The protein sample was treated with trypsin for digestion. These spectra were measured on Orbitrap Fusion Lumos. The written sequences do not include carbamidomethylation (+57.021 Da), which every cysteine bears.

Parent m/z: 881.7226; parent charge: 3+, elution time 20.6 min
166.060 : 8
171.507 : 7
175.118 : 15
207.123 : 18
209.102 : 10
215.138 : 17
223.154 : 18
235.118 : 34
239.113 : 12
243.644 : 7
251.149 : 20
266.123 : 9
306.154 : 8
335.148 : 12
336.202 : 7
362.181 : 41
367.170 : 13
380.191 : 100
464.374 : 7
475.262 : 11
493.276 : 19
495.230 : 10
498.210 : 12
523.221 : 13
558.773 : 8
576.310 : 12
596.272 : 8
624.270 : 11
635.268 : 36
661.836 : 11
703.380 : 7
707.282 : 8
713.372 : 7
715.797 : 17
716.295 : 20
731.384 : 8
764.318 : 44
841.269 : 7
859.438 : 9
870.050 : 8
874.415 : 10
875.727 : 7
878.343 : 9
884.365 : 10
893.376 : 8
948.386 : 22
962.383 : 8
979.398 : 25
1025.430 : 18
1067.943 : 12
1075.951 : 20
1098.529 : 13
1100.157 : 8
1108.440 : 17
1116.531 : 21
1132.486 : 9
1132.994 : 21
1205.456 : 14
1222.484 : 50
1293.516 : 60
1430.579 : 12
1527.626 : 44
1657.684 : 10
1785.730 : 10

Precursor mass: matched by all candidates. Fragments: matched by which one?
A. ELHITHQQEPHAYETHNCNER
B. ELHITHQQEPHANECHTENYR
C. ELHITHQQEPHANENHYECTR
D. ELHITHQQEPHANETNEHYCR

ELHITHQQEPHANETNEHYCR (D).

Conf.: firm
Peak labels: 175.118: y1, 335.148: y2, 498.210: y3, 635.268: y4, 764.318: y5, 878.343: y6, 979.398: y7, 1108.440: y8, 1222.484: y9, 1293.516: y10, 1430.579: y11, 715.797: y11(2+), 1527.626: y12, 1025.430: y16(2+), 1075.951: y17(2+), 1132.486: y18(2+), 380.191: b3, 493.276: b4, 731.384: b6, 859.438: b7, 1116.531: b9, 558.773: b9(2+), 962.383: y7-NH3, 1205.456: y9-NH3, 707.282: y11-NH3(2+), 884.365: y14-NH3(2+), 948.386: y15-NH3(2+), 362.181: b3-H2O, 475.262: b4-H2O, 576.310: b5-H2O, 713.372: b6-H2O, 1098.529: b9-H2O, 874.415: b15-H2O(2+), 215.138: a2, 703.380: a6, 875.727: precursor-H2O(3+), 207.123: internal PH-CO, 209.102: internal HA, 223.154: internal LH-CO, 235.118: internal PH, 239.113: internal TH, 251.149: internal LH, 266.123: internal HQ, 306.154: internal PHA, 367.170: internal THQ, 495.230: internal THQQ, 523.221: internal HQQE, 716.295: y11(2+) 13C, 1132.994: y18(2+) 13C